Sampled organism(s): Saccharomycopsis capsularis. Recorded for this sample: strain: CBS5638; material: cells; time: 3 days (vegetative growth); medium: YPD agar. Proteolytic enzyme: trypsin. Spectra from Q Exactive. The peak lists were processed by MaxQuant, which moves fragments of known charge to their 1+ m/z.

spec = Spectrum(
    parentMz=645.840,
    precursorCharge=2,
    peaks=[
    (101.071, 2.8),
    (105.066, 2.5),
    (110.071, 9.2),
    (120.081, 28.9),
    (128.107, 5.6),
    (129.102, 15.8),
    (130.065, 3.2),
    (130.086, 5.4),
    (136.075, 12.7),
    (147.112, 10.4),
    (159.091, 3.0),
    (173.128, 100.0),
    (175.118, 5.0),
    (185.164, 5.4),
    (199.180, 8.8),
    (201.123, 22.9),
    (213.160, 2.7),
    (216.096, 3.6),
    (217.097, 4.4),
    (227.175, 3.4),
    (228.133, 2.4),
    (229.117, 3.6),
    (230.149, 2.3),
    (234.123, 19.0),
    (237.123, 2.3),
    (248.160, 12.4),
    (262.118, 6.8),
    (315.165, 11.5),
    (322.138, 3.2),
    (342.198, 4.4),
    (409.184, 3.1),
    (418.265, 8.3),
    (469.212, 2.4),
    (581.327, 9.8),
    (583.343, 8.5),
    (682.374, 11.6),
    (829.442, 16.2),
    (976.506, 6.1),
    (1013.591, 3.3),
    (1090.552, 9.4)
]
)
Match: SINFFTYGLTK
Estimated confidence: confident, 99%
Mods: none | Chemical formula: C62H91N13O17 | Calculated monoisotopic mass: 1289.6656 Da | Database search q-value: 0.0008 | Protein: Rim2 protein (DASC09_045350, A0AAV5QQJ6) | Location: 155-165 | Neutral mass: 1289.665 Da
Peak identities: 173.13 [a2], 120.08 [imm F], 201.12 [b2], 234.12 [internal-NF-CO], 829.44 [y7], 129.10 [y1-H2O], 136.08 [imm Y], 248.16 [y2], 682.37 [y6], 315.17 [b3], 147.11 [y1], 581.33 [y5], 1090.55 [y9], 418.27 [y4], 262.12 [internal-NF], 976.51 [y8], 130.09 [y1-NH3], 322.14 [internal-TYG], 409.18 [internal-NFF], 228.13 [internal-IN], 230.15 [y2-H2O]